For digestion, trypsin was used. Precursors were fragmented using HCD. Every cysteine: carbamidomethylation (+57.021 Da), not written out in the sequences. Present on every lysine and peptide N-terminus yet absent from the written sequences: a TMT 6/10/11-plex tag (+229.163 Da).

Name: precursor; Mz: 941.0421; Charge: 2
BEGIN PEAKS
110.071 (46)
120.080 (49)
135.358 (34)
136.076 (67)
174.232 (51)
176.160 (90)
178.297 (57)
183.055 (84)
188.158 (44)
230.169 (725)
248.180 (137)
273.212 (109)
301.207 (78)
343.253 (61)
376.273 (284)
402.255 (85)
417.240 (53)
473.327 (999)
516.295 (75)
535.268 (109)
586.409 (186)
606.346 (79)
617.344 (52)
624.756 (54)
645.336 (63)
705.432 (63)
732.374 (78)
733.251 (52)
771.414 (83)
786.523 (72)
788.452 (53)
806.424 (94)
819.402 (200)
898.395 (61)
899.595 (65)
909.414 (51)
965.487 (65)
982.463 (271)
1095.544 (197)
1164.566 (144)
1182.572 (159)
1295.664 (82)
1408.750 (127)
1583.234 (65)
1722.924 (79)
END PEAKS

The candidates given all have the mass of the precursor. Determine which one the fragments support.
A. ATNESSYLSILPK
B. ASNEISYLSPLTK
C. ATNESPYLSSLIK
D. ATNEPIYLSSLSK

The answer is A. Matched b and y ion counts: 16 for A, 2 for B, 6 for C and 5 for D.

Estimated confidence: 0.99
Matched peaks:
  473.327 y2
  230.169 tag ion
  376.273 y1
  982.463 b7
  819.402 b6
  1095.544 b8
  586.409 y3
  1182.572 b9
  1164.566 b9-H2O
  1408.750 b11
  273.212 a1
  402.255 b2
  1295.664 b10
  301.207 b1
  732.374 b5
  516.295 b3
  786.523 y5
  136.076 Imm-Y
  899.595 y6
  645.336 b4
  617.344 a4